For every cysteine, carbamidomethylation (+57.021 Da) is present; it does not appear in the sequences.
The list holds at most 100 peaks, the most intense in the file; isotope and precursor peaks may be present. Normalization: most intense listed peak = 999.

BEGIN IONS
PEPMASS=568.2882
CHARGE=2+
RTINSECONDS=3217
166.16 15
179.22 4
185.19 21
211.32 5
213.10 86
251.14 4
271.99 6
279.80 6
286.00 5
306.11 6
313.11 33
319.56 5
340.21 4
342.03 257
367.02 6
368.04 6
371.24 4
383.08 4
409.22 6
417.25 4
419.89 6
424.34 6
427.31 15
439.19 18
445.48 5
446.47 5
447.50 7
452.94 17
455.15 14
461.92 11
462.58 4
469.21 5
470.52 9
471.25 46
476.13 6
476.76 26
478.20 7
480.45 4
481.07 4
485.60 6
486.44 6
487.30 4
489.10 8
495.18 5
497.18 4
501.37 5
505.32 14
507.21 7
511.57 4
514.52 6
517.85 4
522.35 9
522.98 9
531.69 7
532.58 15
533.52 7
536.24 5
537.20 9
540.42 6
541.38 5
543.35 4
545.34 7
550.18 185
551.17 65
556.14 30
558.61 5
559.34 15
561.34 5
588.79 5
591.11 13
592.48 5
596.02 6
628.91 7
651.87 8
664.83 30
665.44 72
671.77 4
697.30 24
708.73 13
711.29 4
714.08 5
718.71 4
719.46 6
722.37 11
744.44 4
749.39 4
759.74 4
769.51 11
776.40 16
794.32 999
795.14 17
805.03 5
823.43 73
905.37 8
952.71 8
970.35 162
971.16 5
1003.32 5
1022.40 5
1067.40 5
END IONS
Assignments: 313.11 [y(2) +FF]; 471.25 [y(4) +GT]; 697.30 [y(6) +PE]; 794.32 [y(7) +P]; 213.10 [b(2) +LV]; 342.03 [b(3) +Q(+0.98)]; 665.44 [b(6) +PPE]; 823.43 [b(8) +GT]; 970.35 [b(9) +F]; 185.19 [a(2)]; 795.14 [y(7) iso1]; 971.16 [b(9) iso1]
Possible identities: {"LVQ(+0.98)PPEGTFF": "very high"}
Molecular formula: C55H78N10O16; Calculated monoisotopic mass: 1134.5597 Da; Intensity explained: 66%; Bonds covered: 6 of 9; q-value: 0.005

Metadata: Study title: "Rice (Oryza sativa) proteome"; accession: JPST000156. Species of origin: Oryza sativa. Digestion of the proteins employed trypsin. Acquired on LTQ Orbitrap with CID. The fragment scans are low resolution (about ±0.5 m/z).